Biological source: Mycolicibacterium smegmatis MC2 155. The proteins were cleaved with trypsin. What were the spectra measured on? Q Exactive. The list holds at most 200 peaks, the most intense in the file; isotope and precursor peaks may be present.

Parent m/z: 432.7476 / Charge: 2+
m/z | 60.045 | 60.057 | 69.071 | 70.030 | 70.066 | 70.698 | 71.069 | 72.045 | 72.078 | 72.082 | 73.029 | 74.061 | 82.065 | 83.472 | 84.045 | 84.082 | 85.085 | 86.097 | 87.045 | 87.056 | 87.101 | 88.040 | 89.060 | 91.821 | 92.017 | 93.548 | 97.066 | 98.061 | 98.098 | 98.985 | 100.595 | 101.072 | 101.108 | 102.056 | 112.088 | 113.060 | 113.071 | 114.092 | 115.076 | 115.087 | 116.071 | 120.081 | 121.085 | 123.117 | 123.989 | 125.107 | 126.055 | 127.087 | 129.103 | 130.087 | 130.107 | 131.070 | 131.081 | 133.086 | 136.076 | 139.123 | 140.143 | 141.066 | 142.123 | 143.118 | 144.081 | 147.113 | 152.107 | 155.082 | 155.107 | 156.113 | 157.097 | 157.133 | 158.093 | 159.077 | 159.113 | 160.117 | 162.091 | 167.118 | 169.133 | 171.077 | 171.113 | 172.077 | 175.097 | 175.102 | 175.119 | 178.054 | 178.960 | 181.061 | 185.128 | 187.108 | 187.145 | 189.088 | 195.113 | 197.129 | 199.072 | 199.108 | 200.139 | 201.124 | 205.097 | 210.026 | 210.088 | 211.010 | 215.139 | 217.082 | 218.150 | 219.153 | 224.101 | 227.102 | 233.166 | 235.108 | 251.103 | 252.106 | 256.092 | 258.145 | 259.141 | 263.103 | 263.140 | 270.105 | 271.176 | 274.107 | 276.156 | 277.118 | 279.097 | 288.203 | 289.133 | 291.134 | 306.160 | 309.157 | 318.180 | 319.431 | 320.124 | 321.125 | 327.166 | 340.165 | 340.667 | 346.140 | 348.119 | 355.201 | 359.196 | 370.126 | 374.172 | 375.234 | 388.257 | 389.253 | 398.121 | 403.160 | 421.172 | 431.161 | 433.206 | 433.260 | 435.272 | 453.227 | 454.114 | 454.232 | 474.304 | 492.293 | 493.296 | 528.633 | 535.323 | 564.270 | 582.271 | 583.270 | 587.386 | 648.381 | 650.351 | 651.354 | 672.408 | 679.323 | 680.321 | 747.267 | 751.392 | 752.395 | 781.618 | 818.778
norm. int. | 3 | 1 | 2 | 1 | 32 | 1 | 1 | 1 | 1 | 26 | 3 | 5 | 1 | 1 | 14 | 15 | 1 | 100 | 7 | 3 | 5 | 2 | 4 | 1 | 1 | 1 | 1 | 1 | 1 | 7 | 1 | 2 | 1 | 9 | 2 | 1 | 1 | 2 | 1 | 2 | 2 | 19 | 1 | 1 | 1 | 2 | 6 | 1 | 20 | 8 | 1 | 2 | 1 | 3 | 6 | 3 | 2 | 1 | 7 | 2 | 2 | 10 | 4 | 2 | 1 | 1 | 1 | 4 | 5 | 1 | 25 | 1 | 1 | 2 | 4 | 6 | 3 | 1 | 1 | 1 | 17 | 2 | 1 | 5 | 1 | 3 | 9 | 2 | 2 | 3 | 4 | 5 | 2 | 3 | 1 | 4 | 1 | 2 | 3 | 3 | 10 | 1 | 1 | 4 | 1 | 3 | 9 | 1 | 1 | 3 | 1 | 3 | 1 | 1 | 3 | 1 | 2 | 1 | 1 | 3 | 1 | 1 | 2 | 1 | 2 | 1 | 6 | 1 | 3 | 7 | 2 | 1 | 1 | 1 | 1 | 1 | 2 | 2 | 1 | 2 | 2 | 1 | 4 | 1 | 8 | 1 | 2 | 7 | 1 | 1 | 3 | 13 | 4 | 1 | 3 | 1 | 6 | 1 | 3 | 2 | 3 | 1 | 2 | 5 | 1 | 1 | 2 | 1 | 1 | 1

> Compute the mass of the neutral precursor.
Evaluating 2 × (m/z − 1.00728) gives 863.481 Da.

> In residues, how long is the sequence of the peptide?
It contains 8 residues.

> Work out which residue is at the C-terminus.
Lysine [K].

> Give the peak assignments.
74.061: Imm-T; 84.082: Imm-K-NH3; 85.085: Imm-K-NH3 13C; 86.097: Imm-L/I; 87.101: Imm-L/I 13C; 88.040: Imm-D; 101.108: Imm-K; 120.081: Imm-F; 121.085: Imm-F 13C; 129.103: y1-H2O; 130.087: y1-NH3; 130.107: y1-H2O 13C; 147.113: y1; 187.145: a2; 197.129: b2-H2O; 200.139: y2-H2O; 201.124: y2-NH3; 215.139: b2; 218.150: y2; 219.153: y2 13C; 318.180: int(FGI); 320.124: int(DFG); 321.125: int(DFG) 13C; 388.257: y4; 421.172: int(TDFG); 433.206: int(DFGI); 535.323: y5; 650.351: y6; 651.354: y6 13C; 751.392: y7; 752.395: y7 13C

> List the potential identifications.
LTDFGIAK, 0.99